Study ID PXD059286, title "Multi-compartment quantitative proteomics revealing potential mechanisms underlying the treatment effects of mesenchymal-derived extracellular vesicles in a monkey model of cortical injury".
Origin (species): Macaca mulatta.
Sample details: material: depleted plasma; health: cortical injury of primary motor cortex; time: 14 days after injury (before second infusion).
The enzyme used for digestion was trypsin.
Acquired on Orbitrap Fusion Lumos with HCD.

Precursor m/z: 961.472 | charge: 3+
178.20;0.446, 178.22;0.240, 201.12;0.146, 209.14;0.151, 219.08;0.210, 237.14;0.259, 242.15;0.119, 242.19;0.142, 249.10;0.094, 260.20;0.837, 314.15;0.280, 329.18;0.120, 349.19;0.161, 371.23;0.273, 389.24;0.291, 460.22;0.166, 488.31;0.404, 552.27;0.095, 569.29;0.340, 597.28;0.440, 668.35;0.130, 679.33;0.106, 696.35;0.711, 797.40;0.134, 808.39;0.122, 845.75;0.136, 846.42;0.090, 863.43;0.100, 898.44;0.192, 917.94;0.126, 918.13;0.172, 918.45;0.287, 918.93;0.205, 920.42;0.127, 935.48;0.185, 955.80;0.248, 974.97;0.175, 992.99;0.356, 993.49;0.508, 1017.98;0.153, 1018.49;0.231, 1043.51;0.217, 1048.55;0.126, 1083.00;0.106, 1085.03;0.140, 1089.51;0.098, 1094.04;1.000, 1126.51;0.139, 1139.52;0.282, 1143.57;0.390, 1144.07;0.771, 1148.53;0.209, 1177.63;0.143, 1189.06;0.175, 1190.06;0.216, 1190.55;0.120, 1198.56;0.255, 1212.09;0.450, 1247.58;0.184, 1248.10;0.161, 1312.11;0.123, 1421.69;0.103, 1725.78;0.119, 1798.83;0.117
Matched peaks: y2 (260.20), y3 (389.24), y4 (488.31), y8 (935.48), y9 (1048.55), y10 (1177.63), y12 (1421.69), y16^2 (992.99), y17^2 (1043.51), y18^2 (1094.04), y19^2 (1143.57), y20^2 (1212.09), b2 (219.08), b4 (460.22), b5 (597.28), b6 (696.35), b7 (797.40), b8 (898.44), b15^2 (917.94), b17^2 (1017.98), b19^2 (1148.53), b21^2 (1247.58), b22^2 (1312.11), y2-H2O (242.19), y3-H2O (371.23), y8-NH3 (918.45), y18-H2O^2 (1085.03), b3-H2O (314.15), b6-NH3 (679.33), b19-H2O^2 (1139.52), b20-H2O^2 (1189.06), a5 (569.29), a6 (668.35), p-NH3^3 (955.80), int(SL) (201.12), int(HV-CO) (209.14), int(HV) (237.14), int(LQ) (242.15), int(SLQ) (329.18), y16^2 iso1 (993.49), b17^2 iso1 (1018.49), y19^2 iso1 (1144.07)
Assignment: MSLQHVTTPYFRDEELSC(+57.02)TVVELK (confident, 99%)
Modified residues: carbamidomethylation on C18
Calculated monoisotopic mass: 2881.3990 Da
Cleavages seen: 15 of 23
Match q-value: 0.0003